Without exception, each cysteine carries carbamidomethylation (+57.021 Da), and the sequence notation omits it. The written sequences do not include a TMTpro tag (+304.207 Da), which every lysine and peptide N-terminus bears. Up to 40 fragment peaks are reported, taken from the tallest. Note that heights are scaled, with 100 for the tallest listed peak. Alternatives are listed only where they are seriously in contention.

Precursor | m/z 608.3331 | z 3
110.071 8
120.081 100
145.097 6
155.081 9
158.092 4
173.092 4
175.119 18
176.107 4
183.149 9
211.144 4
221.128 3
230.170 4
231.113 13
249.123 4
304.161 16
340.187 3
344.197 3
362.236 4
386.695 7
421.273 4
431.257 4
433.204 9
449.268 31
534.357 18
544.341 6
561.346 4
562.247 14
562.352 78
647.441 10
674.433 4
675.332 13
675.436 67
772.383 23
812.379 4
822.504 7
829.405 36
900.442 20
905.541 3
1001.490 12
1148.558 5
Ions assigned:
175.12 → y1 +R
304.16 → y2 +E
433.20 → y3 +E
562.25 → y4 +E
675.33 → y5 +L
772.38 → y6 +P
386.70 → y6²⁺
829.41 → y7 +G
900.44 → y8 +A
1001.49 → y9 +T
1148.56 → y10 +F
362.24 → b1 +G
449.27 → b2 +S
562.35 → b3 +L
675.44 → b4 +L
822.50 → b5 +F
158.09 → y1-NH3
812.38 → y7-NH3
431.26 → b2-H2O
544.34 → b3-H2O
905.54 → b6-H2O
421.27 → a2
534.36 → a3
647.44 → a4
145.10 → int. TA-CO
155.08 → int. GP
173.09 → int. TA
183.15 → int. PL-CO
211.14 → int. PL
221.13 → int. FT-CO
231.11 → int. FT-H2O
249.12 → int. FT
340.19 → int. PLE
120.08 → immonium F
Candidates, best first: {"GSLLFTAGPLEEER": "99%"}
Calculated mass: 1821.9797 Da
Matched intensity: 95%
From protein: Biliverdin reductase A (BLVRA, P53004)
Location: 148-161
Observed mass: 1821.977 Da
Order not fixed by the main ion series: none

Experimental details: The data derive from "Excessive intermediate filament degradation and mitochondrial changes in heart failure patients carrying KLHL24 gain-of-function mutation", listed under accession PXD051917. Sample from Homo sapiens. The digestion used trypsin. Which instrument and fragmentation? Orbitrap Exploris 480 and HCD.